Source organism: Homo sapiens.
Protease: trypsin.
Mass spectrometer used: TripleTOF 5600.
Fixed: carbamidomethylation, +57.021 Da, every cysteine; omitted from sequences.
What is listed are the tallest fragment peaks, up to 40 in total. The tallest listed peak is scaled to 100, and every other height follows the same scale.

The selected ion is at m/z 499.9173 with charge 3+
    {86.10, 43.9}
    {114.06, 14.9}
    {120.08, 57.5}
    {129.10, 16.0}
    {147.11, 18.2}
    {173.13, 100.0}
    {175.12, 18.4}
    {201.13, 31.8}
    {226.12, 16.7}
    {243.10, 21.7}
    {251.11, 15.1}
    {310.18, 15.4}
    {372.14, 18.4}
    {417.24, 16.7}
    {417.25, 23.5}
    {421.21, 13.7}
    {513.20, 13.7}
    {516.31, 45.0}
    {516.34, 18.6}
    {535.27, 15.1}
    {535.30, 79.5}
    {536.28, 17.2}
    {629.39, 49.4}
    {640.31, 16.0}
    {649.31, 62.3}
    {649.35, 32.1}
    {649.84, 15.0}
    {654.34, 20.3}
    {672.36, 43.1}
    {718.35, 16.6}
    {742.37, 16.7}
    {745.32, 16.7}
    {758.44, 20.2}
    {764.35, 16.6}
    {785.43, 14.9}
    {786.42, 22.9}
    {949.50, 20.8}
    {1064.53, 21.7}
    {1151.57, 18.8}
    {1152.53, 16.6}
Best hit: TVFSDYLHPQYK
Conf.: 99%
PTMs: none; Calculated monoisotopic mass: 1496.7300 Da; Error: +0.1 ppm; Taxon: Homo sapiens; Order not fixed by the main ion series: T1-V2, F3-Y6, P9-Q10
Peak identities: 147.11 -> y1; 310.18 -> y2; 535.30 -> y4; 672.36 -> y5; 785.43 -> y6; 649.31 -> y10++; 201.13 -> b2; 129.10 -> y1-H2O; 421.21 -> y3-NH3; 640.31 -> y10-H2O++; 173.13 -> a2; 226.12 -> PQ internal; 86.10 -> imm L/I; 120.08 -> imm F